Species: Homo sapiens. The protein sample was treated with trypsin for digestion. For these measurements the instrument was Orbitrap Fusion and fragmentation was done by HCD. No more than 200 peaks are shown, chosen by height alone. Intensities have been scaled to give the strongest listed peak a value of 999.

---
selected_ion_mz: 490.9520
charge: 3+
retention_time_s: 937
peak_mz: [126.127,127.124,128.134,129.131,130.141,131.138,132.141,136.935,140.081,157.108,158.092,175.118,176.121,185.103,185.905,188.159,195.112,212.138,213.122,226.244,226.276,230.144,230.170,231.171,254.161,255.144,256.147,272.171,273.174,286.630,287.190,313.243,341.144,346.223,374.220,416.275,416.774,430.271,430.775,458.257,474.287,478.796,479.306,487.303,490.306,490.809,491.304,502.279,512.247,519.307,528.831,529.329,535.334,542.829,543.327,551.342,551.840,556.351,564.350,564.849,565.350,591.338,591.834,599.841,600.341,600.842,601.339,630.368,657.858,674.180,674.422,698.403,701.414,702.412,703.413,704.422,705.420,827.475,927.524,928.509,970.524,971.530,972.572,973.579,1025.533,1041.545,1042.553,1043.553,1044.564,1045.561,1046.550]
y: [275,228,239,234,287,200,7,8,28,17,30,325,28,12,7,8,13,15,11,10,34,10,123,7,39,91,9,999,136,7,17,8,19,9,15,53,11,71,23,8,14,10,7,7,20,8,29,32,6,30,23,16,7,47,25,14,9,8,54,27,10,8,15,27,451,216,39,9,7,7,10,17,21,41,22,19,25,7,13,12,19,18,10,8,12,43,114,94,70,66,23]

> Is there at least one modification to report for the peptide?
Yes, modified as follows: a TMT 6/10/11-plex tag on the N-terminus and a TMT 6/10/11-plex tag on K4.

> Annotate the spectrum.
126.13 tag reporter
127.12 tag reporter
128.13 tag reporter
129.13 tag reporter
130.14 tag reporter
131.14 tag reporter
132.14 tag reporter M+1
157.11 y1-H2O
158.09 y1-NH3
175.12 y1
176.12 y1 M+1
230.17 whole tag
231.17 whole tag M+1
254.16 y2-H2O
255.14 y2-NH3
256.15 y2-NH3 M+1
272.17 y2
273.17 y2 M+1
287.19 b1
341.14 int PQD
346.22 a2
374.22 b2
430.27 b4 2+
430.78 b4 2+ M+1
474.29 a3
478.80 b5 2+
502.28 b3
542.83 b6 2+
543.33 b6 2+ M+1
591.34 b7-H2O 2+
591.83 b7-NH3 2+
600.34 b7 2+
600.84 b7 2+ M+1
601.34 b7 2+ M+2
698.40 int K[TMT6plex]PQD

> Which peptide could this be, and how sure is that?
[TMT6plex]-GSQK[TMT6plex]PQDPR
Probability correct: 0.99

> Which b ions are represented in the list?
b1, b2, b3, b4, b5, b6 and b7.

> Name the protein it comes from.
E3 ubiquitin-protein ligase RNF5 (RNF5, Q99942), residues 83 to 91.

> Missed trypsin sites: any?
None.